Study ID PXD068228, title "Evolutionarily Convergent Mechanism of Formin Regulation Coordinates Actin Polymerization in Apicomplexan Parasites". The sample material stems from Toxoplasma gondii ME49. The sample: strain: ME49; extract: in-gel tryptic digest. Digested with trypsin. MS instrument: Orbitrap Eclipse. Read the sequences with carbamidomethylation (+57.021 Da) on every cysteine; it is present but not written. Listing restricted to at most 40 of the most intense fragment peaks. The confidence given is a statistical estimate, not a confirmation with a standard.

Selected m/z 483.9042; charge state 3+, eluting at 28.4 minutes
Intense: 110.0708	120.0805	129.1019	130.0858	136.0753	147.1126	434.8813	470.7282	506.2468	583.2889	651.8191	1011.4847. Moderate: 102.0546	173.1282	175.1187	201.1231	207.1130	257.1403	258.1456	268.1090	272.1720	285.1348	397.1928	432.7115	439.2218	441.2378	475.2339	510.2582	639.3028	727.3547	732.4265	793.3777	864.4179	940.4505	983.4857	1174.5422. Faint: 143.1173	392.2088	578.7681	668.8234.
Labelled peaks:
y1 +K: 147.11
y3 +YE: 439.22
y4 +A: 510.26
y5 +E: 639.30
y9^2: 583.29
y10^2 +H: 651.82
y10^3: 434.88
b2 +FH: 285.13
b3 +R: 441.24
b7: 940.45
b7^2: 470.73
b8 +A: 1011.48
b8^2: 506.25
b9 +Y: 1174.54
y1-H2O: 129.10
y1-NH3: 130.09
y2-H2O: 258.15
b9-H2O^2: 578.77
a2: 257.14
a8: 983.49
imm(E): 102.05
imm(H): 110.07
imm(F): 120.08
imm(Y): 136.08
Peptide call: FHRPCLEAYEK
P(correct): 0.99
Elemental formula: C65H96N18O18S
Mass error: +2.5 ppm
Explained intensity: 75%
Protein: Tetratricopeptide repeat-containing protein (TGME49_255340, A0A125YQ18)
Species: Toxoplasma gondii
Measured neutral mass: 1448.691 Da